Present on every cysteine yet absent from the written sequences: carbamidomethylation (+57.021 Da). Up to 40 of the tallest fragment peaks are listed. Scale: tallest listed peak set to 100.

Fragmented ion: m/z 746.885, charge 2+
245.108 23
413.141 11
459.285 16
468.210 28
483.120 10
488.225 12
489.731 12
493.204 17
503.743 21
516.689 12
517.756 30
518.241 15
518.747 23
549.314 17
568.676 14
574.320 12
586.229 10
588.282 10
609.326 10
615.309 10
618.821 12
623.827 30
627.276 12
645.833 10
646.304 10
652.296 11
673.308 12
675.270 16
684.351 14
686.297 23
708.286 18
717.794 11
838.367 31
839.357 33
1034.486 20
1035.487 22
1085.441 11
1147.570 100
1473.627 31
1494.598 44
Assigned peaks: [(459.285, "y4"), (652.296, "b6"), (838.367, "b8"), (468.210, "b9++"), (1034.486, "b10"), (517.756, "b10++"), (1147.570, "b11"), (623.827, "b12++"), (615.309, "b12-NH3++"), (1035.487, "b10 13C")]
Sequence: HSALQDGEPVIVLD [0.80]

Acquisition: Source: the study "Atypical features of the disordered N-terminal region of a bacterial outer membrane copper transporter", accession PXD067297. The sample was taken from Caulobacter vibrioides NA1000. Sample conditions: strain: NA1000; medium: PYE. Enzyme used for proteolysis: trypsin. For these measurements the instrument was timsTOF Pro.